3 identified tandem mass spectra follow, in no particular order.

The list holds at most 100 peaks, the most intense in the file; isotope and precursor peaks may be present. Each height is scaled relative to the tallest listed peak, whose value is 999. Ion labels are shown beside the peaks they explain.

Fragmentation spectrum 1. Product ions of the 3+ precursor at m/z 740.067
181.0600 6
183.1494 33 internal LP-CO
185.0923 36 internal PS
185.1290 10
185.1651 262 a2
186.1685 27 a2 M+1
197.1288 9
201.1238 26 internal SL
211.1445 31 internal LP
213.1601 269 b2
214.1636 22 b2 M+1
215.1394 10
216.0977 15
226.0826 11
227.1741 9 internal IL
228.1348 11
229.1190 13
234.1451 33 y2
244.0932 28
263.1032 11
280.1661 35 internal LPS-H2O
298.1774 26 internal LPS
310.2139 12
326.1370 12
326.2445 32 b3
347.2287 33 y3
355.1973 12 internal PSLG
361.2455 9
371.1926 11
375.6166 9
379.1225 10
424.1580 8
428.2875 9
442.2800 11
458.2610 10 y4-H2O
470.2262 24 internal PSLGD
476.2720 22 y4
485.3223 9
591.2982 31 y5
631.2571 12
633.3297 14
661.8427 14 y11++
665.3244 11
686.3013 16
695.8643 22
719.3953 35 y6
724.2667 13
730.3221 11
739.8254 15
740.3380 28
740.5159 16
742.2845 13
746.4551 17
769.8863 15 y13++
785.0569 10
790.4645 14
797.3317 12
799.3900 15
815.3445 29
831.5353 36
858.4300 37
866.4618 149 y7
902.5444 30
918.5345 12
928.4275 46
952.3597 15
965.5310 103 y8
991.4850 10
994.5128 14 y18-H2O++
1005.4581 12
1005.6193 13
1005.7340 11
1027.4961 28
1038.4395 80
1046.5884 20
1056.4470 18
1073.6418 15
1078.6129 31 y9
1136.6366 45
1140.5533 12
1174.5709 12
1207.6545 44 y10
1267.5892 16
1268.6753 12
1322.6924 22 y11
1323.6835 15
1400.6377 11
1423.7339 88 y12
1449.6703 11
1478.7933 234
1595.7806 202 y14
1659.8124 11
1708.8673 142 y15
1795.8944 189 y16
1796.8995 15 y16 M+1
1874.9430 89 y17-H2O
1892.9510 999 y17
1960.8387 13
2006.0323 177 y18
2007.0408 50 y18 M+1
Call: VILPSLGDTDELVFKDELSK
How sure: 0.99
Lower-ranked matches: n/a
Mods: none
Matched intensity: 73%
Bonds covered: 17 of 19
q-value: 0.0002

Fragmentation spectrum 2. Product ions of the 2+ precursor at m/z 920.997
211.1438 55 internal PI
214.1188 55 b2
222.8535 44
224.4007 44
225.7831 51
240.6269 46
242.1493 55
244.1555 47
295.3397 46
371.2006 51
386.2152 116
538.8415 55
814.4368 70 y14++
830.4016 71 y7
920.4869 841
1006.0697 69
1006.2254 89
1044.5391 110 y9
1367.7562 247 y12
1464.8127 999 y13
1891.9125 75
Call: VNYPPILTIANYFSTK
How sure: 0.90
Lower-ranked matches: n/a
Mods: none
Matched intensity: 50%
Bonds covered: 5 of 15
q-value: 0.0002

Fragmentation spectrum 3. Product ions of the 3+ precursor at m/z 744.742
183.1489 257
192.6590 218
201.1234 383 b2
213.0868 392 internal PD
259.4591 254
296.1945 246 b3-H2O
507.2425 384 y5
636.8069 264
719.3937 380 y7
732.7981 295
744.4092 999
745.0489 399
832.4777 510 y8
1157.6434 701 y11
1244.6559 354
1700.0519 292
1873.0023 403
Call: SIISQLAQFSPDIIVIGTSDK
How sure: 0.90
Lower-ranked matches: n/a
Mods: none
Matched intensity: 45%
Bonds covered: 5 of 20
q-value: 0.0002

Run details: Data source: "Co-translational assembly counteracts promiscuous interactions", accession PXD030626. Species of origin: Saccharomyces cerevisiae. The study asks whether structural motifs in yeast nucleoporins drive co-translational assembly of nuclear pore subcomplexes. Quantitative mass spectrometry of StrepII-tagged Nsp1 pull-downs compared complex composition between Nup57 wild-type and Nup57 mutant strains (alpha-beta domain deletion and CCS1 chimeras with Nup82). Enzyme used for proteolysis: trypsin. The mass spectrometer used for acquisition was Orbitrap Fusion Lumos. Where isotope peaks gave a fragment's charge, it was converted to its singly charged m/z.